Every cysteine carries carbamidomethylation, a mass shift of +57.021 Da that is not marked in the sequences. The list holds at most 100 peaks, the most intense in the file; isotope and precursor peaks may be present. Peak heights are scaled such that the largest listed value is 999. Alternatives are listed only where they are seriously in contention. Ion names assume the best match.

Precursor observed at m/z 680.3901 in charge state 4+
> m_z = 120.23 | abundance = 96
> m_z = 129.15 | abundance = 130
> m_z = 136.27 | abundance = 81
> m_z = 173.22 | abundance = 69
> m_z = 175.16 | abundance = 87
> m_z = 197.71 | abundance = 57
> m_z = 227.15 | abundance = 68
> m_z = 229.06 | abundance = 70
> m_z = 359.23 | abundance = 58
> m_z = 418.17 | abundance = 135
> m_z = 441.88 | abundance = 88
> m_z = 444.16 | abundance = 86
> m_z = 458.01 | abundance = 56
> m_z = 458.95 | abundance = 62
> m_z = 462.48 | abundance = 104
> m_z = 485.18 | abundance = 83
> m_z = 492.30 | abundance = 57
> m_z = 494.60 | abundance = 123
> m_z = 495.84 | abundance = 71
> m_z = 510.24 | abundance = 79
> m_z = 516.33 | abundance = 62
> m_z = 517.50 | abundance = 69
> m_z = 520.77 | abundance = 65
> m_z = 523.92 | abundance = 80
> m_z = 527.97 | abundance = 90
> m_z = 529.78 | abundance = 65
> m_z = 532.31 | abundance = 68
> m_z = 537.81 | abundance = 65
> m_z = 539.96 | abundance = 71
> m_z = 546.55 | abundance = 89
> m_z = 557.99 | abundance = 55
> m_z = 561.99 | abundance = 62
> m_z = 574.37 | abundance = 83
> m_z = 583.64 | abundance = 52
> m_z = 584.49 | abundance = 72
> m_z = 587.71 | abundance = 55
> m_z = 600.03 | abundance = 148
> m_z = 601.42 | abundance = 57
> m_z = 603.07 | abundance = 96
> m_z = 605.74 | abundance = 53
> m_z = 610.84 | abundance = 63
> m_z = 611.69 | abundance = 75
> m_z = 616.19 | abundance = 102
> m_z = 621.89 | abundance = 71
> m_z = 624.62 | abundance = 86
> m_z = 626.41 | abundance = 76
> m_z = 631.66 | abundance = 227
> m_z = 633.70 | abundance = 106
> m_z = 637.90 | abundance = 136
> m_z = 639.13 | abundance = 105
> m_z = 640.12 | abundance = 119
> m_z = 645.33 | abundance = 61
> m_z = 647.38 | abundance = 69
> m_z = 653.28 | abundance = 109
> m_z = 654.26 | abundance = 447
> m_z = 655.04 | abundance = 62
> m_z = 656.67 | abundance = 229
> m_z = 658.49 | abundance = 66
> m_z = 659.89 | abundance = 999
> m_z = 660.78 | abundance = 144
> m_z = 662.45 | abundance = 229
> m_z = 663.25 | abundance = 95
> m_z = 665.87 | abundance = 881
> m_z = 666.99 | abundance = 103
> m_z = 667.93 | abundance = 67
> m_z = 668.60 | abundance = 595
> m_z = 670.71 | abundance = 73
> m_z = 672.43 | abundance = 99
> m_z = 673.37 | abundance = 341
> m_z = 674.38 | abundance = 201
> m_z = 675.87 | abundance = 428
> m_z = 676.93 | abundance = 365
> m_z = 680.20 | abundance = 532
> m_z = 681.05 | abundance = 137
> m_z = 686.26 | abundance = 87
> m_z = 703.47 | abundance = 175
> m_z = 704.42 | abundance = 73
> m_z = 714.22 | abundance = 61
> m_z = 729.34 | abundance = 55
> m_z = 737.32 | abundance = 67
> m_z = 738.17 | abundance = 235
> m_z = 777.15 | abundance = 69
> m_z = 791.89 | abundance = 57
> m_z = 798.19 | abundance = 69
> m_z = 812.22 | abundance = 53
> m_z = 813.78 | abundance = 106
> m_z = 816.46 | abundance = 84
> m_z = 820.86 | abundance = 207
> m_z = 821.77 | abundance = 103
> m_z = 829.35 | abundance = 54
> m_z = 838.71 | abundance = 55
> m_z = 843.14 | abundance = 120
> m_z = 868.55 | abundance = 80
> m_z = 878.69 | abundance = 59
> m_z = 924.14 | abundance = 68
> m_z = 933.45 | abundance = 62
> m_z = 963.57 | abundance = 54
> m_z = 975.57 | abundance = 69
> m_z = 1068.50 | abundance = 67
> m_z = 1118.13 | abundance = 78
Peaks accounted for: prec-H2O++++ 675.87; b13++ 738.17; b12++ 656.67; y6+ 703.47; b11++ 600.03; b15++ 843.14; y5+ 616.19; Imm-F 120.23; y6-NH3+ 686.26; y1+ 175.16; y7+ 816.46; y10++ 574.37; Imm-Y 136.27; b16++ 878.69; y3+ 359.23; y8+ 963.57
Top hit: KAPTTRLPYAVIYPIAFISEQIAR 99%
PTMs: none
Monoisotopic mass: 2717.5269 Da
Precursor mass error: +1.6 ppm
Share of listed intensity explained: 17%
Measured neutral mass: 2717.531 Da
Residues whose order the peaks leave open: K1-V11, E20-Q21, I22-A23

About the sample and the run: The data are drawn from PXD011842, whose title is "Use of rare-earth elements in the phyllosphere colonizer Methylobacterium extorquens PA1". The sample under study is from Methylorubrum extorquens PA1. Conditions of this sample: strain: PA1; material: bacterial cells; setting: in planta (Arabidopsis thaliana phyllosphere). Digest: trypsin. Recorded with HCD fragmentation (instrument: Orbitrap Fusion). Fragment m/z values are accurate only to about 0.5.